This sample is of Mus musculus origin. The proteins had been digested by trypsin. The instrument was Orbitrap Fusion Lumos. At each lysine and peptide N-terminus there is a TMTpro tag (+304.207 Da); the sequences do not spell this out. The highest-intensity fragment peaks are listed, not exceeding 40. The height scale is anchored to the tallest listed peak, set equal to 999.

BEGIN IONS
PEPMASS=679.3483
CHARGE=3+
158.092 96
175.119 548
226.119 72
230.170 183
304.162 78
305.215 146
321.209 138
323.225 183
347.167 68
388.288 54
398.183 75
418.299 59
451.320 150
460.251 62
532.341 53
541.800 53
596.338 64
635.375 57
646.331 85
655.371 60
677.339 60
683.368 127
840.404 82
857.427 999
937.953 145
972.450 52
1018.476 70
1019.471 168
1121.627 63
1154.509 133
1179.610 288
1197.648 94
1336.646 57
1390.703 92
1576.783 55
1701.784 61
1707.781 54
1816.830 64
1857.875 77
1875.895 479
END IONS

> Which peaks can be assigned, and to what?
175.12 is y1; 347.17 is y3; 460.25 is y4; 646.33 is y5; 857.43 is y7; 972.45 is y8; 677.34 is y11^2; 596.34 is b3; 683.37 is b4; 1179.61 is b8; 1390.70 is b10; 1576.78 is b11; 158.09 is y1-NH3; 840.40 is y7-NH3; 1336.65 is y11-NH3; 655.37 is a4; 226.12 is int(PQ); 398.18 is int(PNW); 305.22 is tag ion

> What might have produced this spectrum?
1. FGSSPQRDPNWIGDR 99%

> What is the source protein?
Protein CASC3 (Casc3, Q8K3W3), residues 260 to 274.

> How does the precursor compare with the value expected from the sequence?
Error in ppm: +1.7 (calculated m/z 679.3472).

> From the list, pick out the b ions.
b3, b4, b8, b10 and b11.